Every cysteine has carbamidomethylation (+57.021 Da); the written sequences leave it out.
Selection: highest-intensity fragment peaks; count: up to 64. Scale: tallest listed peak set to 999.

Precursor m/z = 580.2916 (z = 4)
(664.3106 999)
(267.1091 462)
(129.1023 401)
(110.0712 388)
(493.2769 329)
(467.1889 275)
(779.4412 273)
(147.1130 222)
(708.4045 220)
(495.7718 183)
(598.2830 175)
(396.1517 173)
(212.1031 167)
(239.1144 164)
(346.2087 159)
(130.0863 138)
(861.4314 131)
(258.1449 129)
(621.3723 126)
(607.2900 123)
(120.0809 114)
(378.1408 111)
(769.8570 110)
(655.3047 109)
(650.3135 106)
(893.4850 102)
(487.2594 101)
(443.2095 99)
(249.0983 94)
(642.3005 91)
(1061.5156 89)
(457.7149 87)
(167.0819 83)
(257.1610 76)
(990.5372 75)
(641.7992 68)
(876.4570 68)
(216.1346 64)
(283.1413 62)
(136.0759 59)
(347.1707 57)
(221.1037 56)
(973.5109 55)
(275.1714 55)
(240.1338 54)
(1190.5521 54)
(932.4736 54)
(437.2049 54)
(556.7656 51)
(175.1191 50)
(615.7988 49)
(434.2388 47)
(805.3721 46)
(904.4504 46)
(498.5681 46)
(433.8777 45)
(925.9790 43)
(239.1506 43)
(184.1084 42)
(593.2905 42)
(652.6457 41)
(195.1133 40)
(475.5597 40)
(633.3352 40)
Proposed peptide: HEEAPGHRPTTNPNASKFAQK at M+1 (0.90)
Mods: none; Theoretical neutral mass: 2316.1359 Da; Intensity explained: 84%; From protein: Cysteine and glycine-rich protein 1 (CSRP1, P21291); Protein positions: 92-112; Taxon: Homo sapiens; Neutral mass: 2317.137 Da (M+1 peak); Stretches of unproven order: H1-E2, P5-R8, P9-T10
Fragment matches: [(664.3106, "b12^2+"), (267.1091, "b2"), (129.1023, "y1-18"), (110.0712, "immonium H"), (493.2769, "y4"), (467.1889, "b4"), (779.4412, "y7"), (147.1130, "y1"), (708.4045, "y6"), (495.7718, "y9^2+"), (598.2830, "b11-18^2+"), (396.1517, "b3"), (212.1031, "internal NP"), (239.1144, "a2"), (346.2087, "y3"), (130.0863, "y1-17"), (258.1449, "y2-17"), (621.3723, "y5"), (607.2900, "b11^2+"), (120.0809, "immonium F"), (378.1408, "b3-18"), (769.8570, "b14^2+"), (655.3047, "b12-18^2+"), (893.4850, "y8"), (487.2594, "y9-17^2+"), (443.2095, "b12^3+"), (249.0983, "b2-18"), (457.7149, "b8^2+"), (257.1610, "y2-18"), (990.5372, "y9"), (876.4570, "y8-17"), (216.1346, "internal SK"), (283.1413, "internal PNA"), (347.1707, "internal FAQ"), (973.5109, "y9-17"), (275.1714, "y2"), (556.7656, "b10^2+"), (434.2388, "internal ASKF"), (805.3721, "b15^2+"), (925.9790, "y17^2+"), (184.1084, "internal NP-28"), (475.5597, "b13^3+")]

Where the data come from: Biological source: Homo sapiens. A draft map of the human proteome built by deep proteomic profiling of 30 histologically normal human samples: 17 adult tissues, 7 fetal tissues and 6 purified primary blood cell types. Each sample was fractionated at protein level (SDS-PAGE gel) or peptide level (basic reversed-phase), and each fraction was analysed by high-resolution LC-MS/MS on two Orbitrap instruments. Experimental condition: clinical group: histologically normal; time: adult; material: urinary bladder; extract: basic reversed-phase peptide fractionation; method: basic reversed-phase fractionation, LTQ Orbitrap Elite; fraction: 18. Protein cleavage by trypsin. Acquired with HCD fragmentation.